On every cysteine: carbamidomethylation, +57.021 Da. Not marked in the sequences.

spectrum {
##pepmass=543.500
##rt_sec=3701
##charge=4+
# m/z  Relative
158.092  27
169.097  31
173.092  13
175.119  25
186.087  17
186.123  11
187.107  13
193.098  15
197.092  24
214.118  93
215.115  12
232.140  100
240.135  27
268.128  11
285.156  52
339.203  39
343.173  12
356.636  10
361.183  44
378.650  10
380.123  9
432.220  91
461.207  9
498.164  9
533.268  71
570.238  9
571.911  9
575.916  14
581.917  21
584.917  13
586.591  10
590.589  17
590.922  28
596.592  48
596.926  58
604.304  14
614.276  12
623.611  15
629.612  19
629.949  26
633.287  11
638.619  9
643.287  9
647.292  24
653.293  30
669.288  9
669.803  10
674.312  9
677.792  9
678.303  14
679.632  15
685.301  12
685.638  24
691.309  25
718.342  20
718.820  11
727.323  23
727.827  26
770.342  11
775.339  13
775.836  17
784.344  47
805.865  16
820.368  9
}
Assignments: y1 +R = 175.119, y2 +G = 232.140, y3 +E = 361.183, y4 +A = 432.220, y5 +T = 533.268, y7 +NA = 718.342, y17³⁺ = 596.592, y18³⁺ +V = 629.612, y19³⁺ +A = 653.293, y20³⁺ +N = 691.309, b2 +VN = 214.118, b3 +A = 285.156, b6 +VGY = 604.304, b13²⁺ = 669.803, b14²⁺ +D = 727.323, b15²⁺ +N = 784.344, y1-NH3 = 158.092, y2-NH3 = 215.115, y3-H2O = 343.173, b2-NH3 = 197.092, b3-NH3 = 268.128, b15-H2O²⁺ = 775.339, b15-NH3²⁺ = 775.836, a2 = 186.123, internal AT = 173.092, internal NA = 186.087, y17³⁺ isotope = 596.926, y18³⁺ isotope = 629.949, b14²⁺ isotope = 727.827
Top hit: VNAVGYGESRPVADNATAEGR and a calcium ion in place of two protons (+37.947 Da), position not fixed by the fragments
Match confidence: 90%
Source protein: Outer membrane porin F (oprF, P13794)
Taxon: Pseudomonas aeruginosa
Neutral mass: 2169.971 Da

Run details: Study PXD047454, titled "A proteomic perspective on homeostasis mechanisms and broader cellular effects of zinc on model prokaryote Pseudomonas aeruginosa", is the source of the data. Derived from Pseudomonas aeruginosa PAO1. Peptides were generated by digestion with trypsin. Instrument = Q Exactive.